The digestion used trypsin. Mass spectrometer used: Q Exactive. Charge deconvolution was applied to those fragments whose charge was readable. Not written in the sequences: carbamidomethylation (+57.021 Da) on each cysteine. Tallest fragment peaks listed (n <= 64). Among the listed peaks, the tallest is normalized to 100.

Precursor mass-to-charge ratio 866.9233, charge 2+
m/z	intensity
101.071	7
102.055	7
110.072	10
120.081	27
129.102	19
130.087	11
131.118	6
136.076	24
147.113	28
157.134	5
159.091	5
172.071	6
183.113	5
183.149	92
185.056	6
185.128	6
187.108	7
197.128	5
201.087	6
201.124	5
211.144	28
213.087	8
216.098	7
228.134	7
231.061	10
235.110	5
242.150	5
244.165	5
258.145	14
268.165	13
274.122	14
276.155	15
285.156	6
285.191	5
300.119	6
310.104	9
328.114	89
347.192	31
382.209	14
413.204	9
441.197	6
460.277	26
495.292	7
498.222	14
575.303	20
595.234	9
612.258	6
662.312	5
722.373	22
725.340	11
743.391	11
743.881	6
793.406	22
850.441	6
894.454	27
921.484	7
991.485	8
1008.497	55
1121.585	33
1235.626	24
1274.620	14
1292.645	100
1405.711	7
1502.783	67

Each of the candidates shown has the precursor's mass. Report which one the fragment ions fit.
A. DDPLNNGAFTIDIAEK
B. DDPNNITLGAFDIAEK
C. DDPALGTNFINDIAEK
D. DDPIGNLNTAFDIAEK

Choice D (DDPIGNLNTAFDIAEK). b and y ions with a match: 11 for A, 12 for B, 9 for C and 19 for D.

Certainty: very high
Interpreted peaks: 102.055: imm E; 120.081: imm F; 129.102: y(1)-H2O; 130.087: y(1)-NH3; 147.113: y(1); 157.134: internal-IA-CO; 172.071: internal-GN; 183.149: internal-PI-CO; 185.128: internal-IA; 201.087: internal-AE; 211.144: internal-PI; 213.087: internal-DP; 216.098: internal-NT; 228.134: internal-NL; 231.061: b(2); 258.145: y(2)-H2O; 268.165: internal-PIG; 276.155: y(2); 285.156: internal-IGN; 300.119: a(3); 310.104: b(3)-H2O; 328.114: b(3); 347.192: y(3); 382.209: internal-PIGN; 413.204: a(4); 441.197: b(4); 460.277: y(4); 495.292: internal-PIGNL; 498.222: b(5); 575.303: y(5); 595.234: b(6)-NH3; 612.258: b(6); 722.373: y(6); 725.340: b(7); 743.391: y(14)-NH3^2; 793.406: y(7); 894.454: y(8); 1008.497: y(9); 1121.585: y(10); 1235.626: y(11); 1292.645: y(12); 1502.783: y(14)